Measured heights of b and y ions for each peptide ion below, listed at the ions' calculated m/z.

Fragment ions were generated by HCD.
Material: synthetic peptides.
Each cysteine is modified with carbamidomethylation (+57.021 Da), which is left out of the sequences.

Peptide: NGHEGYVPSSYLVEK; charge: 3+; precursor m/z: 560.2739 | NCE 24
147.113(2) = y1
276.155(2) = y2
309.131(1) = b3
326.189(1) = y5^2
329.633(3) = b6^2
369.705(1) = y6^2
375.224(1) = y3
379.167(3) = b7^2
427.693(1) = b8^2
438.173(2) = b4
461.748(100) = y8^2
471.209(1) = b9^2
488.308(1) = y4
495.195(1) = b5
511.282(2) = y9^2
514.725(1) = b10^2
651.371(3) = y5
658.258(52) = b6
685.846(1) = y12^2
738.403(8) = y6
757.326(46) = b7
825.435(12) = y7
922.488(43) = y8

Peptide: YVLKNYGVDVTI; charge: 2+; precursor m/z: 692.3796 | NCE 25
132.102(7) = y1
233.150(100) = y2
263.139(32) = b2
332.218(3) = y3
376.223(5) = b3
419.727(1) = b7^2
447.245(3) = y4
469.261(2) = b8^2
504.318(2) = b4
526.774(53) = b9^2
546.313(1) = y5
561.314(1) = y10^2
576.308(12) = b10^2
603.335(1) = y6
626.832(36) = b11^2
766.398(1) = y7
781.424(5) = b6
838.446(4) = b7
880.441(1) = y8
937.514(15) = b8
1008.536(4) = y9
1052.541(40) = b9
1121.620(9) = y10
1151.609(27) = b10
1220.688(1) = y11
1252.657(3) = b11

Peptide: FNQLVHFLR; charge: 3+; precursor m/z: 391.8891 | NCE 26
175.119(17) = y1
218.139(1) = y3^2
262.119(16) = b2
286.669(63) = y4^2
288.203(17) = y2
336.203(40) = y5^2
370.198(1) = b6^2
390.177(6) = b3
392.745(19) = y6^2
435.271(70) = y3
456.774(15) = y7^2
503.261(3) = b4
513.796(54) = y8^2
572.330(100) = y4
671.399(70) = y5
739.389(2) = b6
784.483(39) = y6
912.541(1) = y7

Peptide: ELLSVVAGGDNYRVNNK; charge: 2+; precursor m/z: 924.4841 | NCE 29
147.113(4) = y1
243.134(42) = b2
261.156(5) = y2
356.218(17) = b3
375.199(8) = y3
443.250(16) = b4
474.267(5) = y4
542.318(15) = b5
568.776(2) = y10^2
604.294(5) = y11^2
630.368(6) = y5
641.387(9) = b6
653.829(11) = y12^2
703.363(10) = y13^2
712.424(4) = b7
746.879(26) = y14^2
793.432(5) = y6
794.410(3) = b15^2
803.421(19) = y15^2
851.431(1) = b16^2
859.963(3) = y16^2
907.474(31) = y7
941.494(2) = b10
1022.501(5) = y8
1079.523(27) = y9
1136.544(94) = y10
1207.581(100) = y11
1306.650(84) = y12
1374.701(4) = b13
1405.718(17) = y13
1473.770(4) = b14
1492.750(25) = y14
1587.812(3) = b15
1605.834(3) = y15

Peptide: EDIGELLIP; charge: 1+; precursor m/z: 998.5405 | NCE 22
544.225(5) = b5
657.309(17) = b6
770.393(79) = b7
883.477(100) = b8

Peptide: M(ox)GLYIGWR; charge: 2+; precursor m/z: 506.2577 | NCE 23
175.119(6) = y1
205.064(23) = b2
318.148(66) = b3
347.687(3) = y5^2
361.198(5) = y2
404.229(3) = y6^2
418.220(53) = y3
481.212(20) = b4
531.304(44) = y4
594.296(12) = b5
651.317(2) = b6
694.367(100) = y5
807.451(18) = y6
837.396(2) = b7
864.473(12) = y7

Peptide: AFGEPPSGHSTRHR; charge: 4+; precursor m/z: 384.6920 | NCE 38
175.119(45) = y1
219.113(10) = b2
265.144(1) = y6^3
276.134(4) = b3
285.167(1) = y4^2
312.178(14) = y2
328.683(3) = y5^2
345.513(8) = y9^3
377.864(5) = y10^3
397.212(6) = y6^2
405.177(1) = b4
425.723(13) = y7^2
468.279(1) = y3
469.239(38) = y8^2
484.217(1) = b10^2
502.230(1) = b5
517.766(100) = y9^2
566.292(19) = y10^2
569.327(1) = y4
656.359(4) = y5
659.324(1) = y12^2
681.321(2) = b13^2
793.418(1) = y6
850.439(1) = y7
937.471(2) = y8
1034.524(1) = y9

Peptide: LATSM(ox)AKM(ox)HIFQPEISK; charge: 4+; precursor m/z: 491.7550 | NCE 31
147.113(43) = y1
185.128(31) = b2
234.145(38) = y2
287.166(9) = y5^2
347.229(17) = y3
502.239(21) = b9^2
531.271(9) = y13^3
549.801(8) = y9^2
560.281(19) = y14^3
573.324(100) = y5
591.281(5) = b6
593.964(49) = y15^3
617.643(45) = y16^3
623.318(14) = y10^2
632.315(9) = b11^2
687.366(12) = y11^2
696.344(5) = b12^2
701.383(13) = y6
722.884(13) = y12^2
796.402(4) = y13^2
839.918(13) = y14^2
848.451(76) = y7
961.535(5) = y8
1098.594(3) = y9

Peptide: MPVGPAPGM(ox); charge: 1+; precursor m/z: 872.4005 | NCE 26
166.053(1) = y1
223.075(1) = y2
229.101(2) = b2
320.127(67) = y3
328.169(4) = b3
385.190(3) = b4
391.165(3) = y4
482.243(4) = b5
488.217(27) = y5
545.239(61) = y6
553.280(100) = b6
644.307(10) = y7
650.333(4) = b7
707.354(11) = b8
741.360(14) = y8

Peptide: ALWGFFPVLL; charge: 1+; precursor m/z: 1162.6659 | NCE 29
245.186(25) = y2
428.229(21) = b4
441.307(100) = y4
575.298(33) = b5
588.376(46) = y5
722.366(42) = b6
918.487(17) = b8
1031.571(14) = b9

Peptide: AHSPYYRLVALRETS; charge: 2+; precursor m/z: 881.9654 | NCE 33
209.103(100) = b2
296.135(58) = b3
492.241(5) = y4
676.362(11) = y6
714.399(24) = b12^2
734.401(18) = y12^2
777.917(17) = y13^2
778.920(9) = b13^2
829.444(19) = b14^2
846.447(12) = y14^2
888.515(12) = y8
1087.568(5) = b9

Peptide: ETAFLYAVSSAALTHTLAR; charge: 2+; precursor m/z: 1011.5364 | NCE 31
175.119(4) = y1
231.098(4) = b2
246.156(3) = y2
302.135(23) = b3
359.240(3) = y3
449.203(16) = b4
460.288(7) = y4
562.287(11) = b5
597.347(8) = y5
698.394(15) = y6
725.350(7) = b6
730.896(6) = y14^2
787.438(4) = y15^2
796.388(6) = b7
811.478(13) = y7
882.516(20) = y8
895.456(2) = b8
953.553(16) = y9
982.488(2) = b9
1040.585(27) = y10
1127.617(100) = y11
1226.685(52) = y12
1297.722(63) = y13
1460.786(59) = y14
1573.870(16) = y15
1720.938(2) = y16